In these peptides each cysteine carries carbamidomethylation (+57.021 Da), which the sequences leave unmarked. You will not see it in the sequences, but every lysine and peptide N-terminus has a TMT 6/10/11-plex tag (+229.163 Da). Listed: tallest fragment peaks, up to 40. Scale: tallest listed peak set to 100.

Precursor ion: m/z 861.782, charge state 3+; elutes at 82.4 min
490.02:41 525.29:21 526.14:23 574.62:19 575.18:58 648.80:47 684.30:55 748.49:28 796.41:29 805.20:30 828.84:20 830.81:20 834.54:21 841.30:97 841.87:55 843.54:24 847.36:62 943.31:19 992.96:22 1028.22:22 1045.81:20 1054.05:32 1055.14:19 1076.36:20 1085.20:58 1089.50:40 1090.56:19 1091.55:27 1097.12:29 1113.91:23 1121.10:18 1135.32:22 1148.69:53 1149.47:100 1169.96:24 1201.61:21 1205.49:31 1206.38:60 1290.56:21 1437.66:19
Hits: {"TAHPDVQAVFAQNDEMALGALR": 0.99}
Chemical formula: C109[13C]4H180N31[15N]O35S
Monoisotopic mass: 2582.3114 Da
Matched intensity: 38%
Cleavages seen: 11 of 21
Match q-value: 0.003
Precursor neutral mass: 2582.324 Da
Peptide ends: one end was not made by the enzyme
Order not shown by the fragments: T1-A2, H3-Q7, D14-M16, L18-L21
Fragment ions: 490.02 b7^2, 525.29 b8^2, 575.18 b9^2, 648.80 b10^2, 684.30 b11^2, 796.41 b13-17^2 or b13-18^2, 805.20 b13^2, 843.54 y8-17, 992.96 b16^2, 1028.22 b17^2, 1089.50 y10, 1090.56 y10 M+1, 1091.55 y20^2, 1148.69 b9 or b20^2, 1205.49 b21^2

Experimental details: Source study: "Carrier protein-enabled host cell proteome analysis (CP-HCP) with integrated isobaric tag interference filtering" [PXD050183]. Species of origin: Escherichia coli. Experimental condition: strain: DH5-alpha; material: cell lysate digest; medium: LB broth. Enzyme: trypsin. Spectra were acquired by CID fragmentation; the instrument was Orbitrap Fusion. Expect fragment mass errors of up to 0.5 m/z.